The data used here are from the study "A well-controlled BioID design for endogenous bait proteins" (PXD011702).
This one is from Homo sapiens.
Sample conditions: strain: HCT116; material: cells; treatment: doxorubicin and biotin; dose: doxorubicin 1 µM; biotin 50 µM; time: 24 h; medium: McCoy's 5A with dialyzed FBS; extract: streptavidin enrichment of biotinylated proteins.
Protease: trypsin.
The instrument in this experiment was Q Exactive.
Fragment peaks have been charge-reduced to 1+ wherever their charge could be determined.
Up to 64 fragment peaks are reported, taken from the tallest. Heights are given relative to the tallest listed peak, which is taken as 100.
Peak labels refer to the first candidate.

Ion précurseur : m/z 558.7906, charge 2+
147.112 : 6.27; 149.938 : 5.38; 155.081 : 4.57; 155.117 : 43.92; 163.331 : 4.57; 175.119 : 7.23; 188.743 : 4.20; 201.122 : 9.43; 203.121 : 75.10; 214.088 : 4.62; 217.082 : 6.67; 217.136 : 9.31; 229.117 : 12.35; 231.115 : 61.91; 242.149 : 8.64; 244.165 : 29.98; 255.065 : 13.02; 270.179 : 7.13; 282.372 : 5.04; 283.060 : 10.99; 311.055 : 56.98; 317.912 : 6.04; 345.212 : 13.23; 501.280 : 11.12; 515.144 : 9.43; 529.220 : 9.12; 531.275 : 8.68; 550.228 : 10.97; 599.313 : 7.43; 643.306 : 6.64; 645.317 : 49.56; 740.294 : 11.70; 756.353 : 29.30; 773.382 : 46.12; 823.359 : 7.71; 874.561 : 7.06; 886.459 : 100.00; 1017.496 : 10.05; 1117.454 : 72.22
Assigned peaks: {"y1 +K": 147.112, "y2 +P": 244.165, "y3 +T": 345.212, "y5 +GE": 531.275, "y6 +N": 645.317, "y7 +Q": 773.382, "y8 +L": 886.459, "y9 +M": 1017.496, "b2 +VM": 231.115, "y7-NH3": 756.353, "a2": 203.121, "int. LQ": 242.149}
Assignment: VMLQNGETPK 99%
PTMs: none
Calculated mass: 1115.5645 Da
Matched intensity: 55%
Cleavages seen: 8 of 9
Protein's organism: Homo sapiens
Residues the ladder does not order: G6-E7